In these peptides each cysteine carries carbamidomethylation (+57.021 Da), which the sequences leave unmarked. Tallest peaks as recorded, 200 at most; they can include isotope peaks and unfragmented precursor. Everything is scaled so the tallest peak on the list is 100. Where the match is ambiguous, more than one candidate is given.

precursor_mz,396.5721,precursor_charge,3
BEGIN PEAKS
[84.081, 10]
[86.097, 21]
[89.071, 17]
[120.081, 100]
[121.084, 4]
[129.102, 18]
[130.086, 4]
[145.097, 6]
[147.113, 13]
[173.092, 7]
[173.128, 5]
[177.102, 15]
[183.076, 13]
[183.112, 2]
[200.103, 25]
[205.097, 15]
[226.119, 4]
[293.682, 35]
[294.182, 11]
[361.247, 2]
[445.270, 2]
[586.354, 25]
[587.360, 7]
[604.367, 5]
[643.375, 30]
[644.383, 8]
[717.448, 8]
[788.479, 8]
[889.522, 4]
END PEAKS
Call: AQVTALDTLKK
Probability: 99%
Runners-up: none in contention
Mods: none
Theoretical neutral mass: 1186.6921 Da
Matched intensity: 53%
Backbone bonds with an ion: 6 of 10
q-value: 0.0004
Source protein: Imelysin-like domain-containing protein (PP_0909, Q88PE1)
Protein's organism: Pseudomonas putida
Stretches of unproven order: A1-Q2, D7-K10
What each peak is: 293.68 [y5-H2O++] | 586.35 [y5-H2O] | 200.10 [b2] | 86.10 [imm(L/I)] | 129.10 [y1-H2O] | 147.11 [y1] | 183.08 [b2-NH3] | 294.18 [y5-H2O++ 13C] | 84.08 [imm(K-NH3)] | 717.45 [y6] | 788.48 [y7] | 587.36 [y5-H2O 13C] | 173.09 [int. TA] | 145.10 [int. TA-CO] | 604.37 [y5] | 889.52 [y8] | 130.09 [y1-NH3] | 445.27 [y8++]

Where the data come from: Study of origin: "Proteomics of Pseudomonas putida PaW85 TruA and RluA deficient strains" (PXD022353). Taxonomy: Pseudomonas putida KT2440. Recorded for this sample: strain: PaW85 (KT2440 isogenic); material: whole cells; genotype: truA deletion; medium: M9 glucose + casamino acids; time: mid-log phase. The protease used was trypsin. The instrument used was LTQ Orbitrap XL.